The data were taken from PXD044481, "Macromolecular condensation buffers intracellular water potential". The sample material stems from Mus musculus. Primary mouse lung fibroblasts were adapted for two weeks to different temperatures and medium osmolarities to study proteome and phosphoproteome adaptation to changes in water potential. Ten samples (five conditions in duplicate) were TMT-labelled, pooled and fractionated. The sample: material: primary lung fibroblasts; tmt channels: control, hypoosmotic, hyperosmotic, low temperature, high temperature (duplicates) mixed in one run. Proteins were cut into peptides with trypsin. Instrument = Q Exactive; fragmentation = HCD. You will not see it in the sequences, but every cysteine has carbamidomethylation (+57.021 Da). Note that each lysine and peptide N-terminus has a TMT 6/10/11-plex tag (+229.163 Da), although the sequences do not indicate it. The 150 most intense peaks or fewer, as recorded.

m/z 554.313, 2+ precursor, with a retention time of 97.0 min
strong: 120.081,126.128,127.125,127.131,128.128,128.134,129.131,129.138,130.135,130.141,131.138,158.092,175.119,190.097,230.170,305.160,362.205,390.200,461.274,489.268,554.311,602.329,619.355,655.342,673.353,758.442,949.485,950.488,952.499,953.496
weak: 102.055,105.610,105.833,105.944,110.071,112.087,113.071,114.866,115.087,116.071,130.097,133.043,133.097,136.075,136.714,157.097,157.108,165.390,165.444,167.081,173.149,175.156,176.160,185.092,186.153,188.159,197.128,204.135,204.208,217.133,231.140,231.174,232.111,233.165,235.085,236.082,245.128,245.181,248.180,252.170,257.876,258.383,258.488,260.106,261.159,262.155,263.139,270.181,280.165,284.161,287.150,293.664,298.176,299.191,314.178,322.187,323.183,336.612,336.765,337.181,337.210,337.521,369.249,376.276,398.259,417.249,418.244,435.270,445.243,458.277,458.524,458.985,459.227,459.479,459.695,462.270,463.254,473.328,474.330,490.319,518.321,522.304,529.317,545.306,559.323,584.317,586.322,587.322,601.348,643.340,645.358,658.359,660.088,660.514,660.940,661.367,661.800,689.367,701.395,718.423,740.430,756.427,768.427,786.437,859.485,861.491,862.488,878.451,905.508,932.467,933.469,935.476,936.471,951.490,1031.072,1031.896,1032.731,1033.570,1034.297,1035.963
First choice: CVPSIFR
Certainty: almost certain, 99%
PTMs: only the fixed ones | Chemical formula: C47[13C]4H83N12[15N]O12S | Monoisotopic mass: 1106.6109 Da | Matched intensity: 77% | Backbone bonds with an ion: 6 of 6 | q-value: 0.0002 | Source protein: Low-density lipoprotein receptor-related protein 2 (Lrp2, A2ARV4) | Protein positions: 1037-1043 | Neutral mass: 1106.611 Da | Residues whose order the peaks leave open: none
Annotated peaks:
ion	m/z
y1	175.12
y2	322.19
y3	435.27
y4	522.30
y5	619.36
y6	718.42
b1	390.20
b2	489.27
b3	586.32
b4	673.35
b5	786.44
y1-H2O	157.11
y1-NH3	158.09
y2-NH3	305.16
y3-NH3	418.24
y5-H2O	601.35
y5-NH3	602.33
y6-NH3	701.40
b4-H2O	655.34
b5-H2O	768.43
a1	362.21
a2	461.27
a4	645.36
a5	758.44
p-H2O 2+	545.31
p 2+	554.31
internal-PS-CO	157.10
internal-PS-H2O	167.08
internal-PS	185.09
internal-VP	197.13
internal-IF-CO	233.17
internal-IF	261.16
internal-PSI-H2O	280.17
internal-VPS	284.16
internal-PSI	298.18
internal-PSIF	445.24
imm R-NH3	112.09
imm F	120.08
imm C(cam)	133.04
whole tag	230.17
reporter ion	126.13
reporter ion	127.13
reporter ion	127.13
reporter ion	128.13
reporter ion	128.13
reporter ion	129.13
reporter ion	129.14
reporter ion	130.14
reporter ion	130.14
reporter ion	131.14
whole tag iso1	231.17